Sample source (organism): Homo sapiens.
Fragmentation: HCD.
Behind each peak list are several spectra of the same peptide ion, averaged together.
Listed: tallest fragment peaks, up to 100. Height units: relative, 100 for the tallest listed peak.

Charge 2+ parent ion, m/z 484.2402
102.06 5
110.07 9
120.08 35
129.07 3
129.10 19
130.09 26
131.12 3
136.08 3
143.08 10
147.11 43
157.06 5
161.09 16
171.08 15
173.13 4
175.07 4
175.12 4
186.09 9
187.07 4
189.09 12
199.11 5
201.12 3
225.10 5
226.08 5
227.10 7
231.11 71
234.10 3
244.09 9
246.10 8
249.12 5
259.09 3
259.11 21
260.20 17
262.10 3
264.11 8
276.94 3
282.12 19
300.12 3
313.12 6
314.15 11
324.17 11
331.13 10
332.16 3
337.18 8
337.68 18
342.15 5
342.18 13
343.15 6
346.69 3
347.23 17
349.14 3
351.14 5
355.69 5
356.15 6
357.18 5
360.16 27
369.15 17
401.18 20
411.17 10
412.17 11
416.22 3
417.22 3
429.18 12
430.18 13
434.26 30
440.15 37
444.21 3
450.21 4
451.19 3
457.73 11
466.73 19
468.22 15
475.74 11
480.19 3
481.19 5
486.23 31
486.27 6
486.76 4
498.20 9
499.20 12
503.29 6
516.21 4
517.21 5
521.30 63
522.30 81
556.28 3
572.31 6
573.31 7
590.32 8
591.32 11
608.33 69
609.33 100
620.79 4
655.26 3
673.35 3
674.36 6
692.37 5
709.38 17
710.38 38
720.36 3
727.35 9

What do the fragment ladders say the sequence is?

The precursor at m/z 484.2402, charge 2+, has a neutral mass of 966.466 Da.

We read the y series from the C-terminus, starting from water plus a proton (19.018):
y1 147.11: +128.09 = K
y2 260.20: +113.09 = L/I
y3 347.23: +87.03 = S
y4 434.26: +87.03 = S
y5 521.30: +87.04 = S
y6 608.33: +87.03 = S
y7 709.38: +101.05 = T
Remainder from the last y ion to MH+: 258.09 = a gap consistent with E + E

Stepping through the b ions from the N-terminus, beginning from a proton (1.007):
b2 259.11: +258.10 = a gap consistent with E + E
b3 360.16: +101.05 = T

Result: (258.10 Da)TSSSSLK, incomplete where a mass is shown. Leu and Ile weigh the same, so both are written L.

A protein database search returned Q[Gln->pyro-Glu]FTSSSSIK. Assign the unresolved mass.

258.10: Q[Gln->pyro-Glu]F, 258.100 by calculation
Its calculated mass is 966.466 Da, and the precursor gives 966.466.

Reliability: secure
Matched peaks:
| m/z | ion |
|---|---|
| 147.11 | y1 |
| 260.20 | y2 |
| 347.23 | y3 |
| 434.26 | y4 |
| 521.30 | y5 |
| 608.33 | y6 |
| 709.38 | y7 |
| 259.11 | b2 |
| 360.16 | b3 |
| 129.10 | y1-H2O |
| 130.09 | y1-NH3 |
| 503.29 | y5-H2O |
| 590.32 | y6-H2O |
| 342.15 | b3-H2O |
| 429.18 | b4-H2O |
| 516.21 | b5-H2O |
| 231.11 | a2 |
| 332.16 | a3 |
| 244.09 | SSS-H2O internal |
| 262.10 | SSS internal |
| 349.14 | SSSS internal |
| 120.08 | imm F |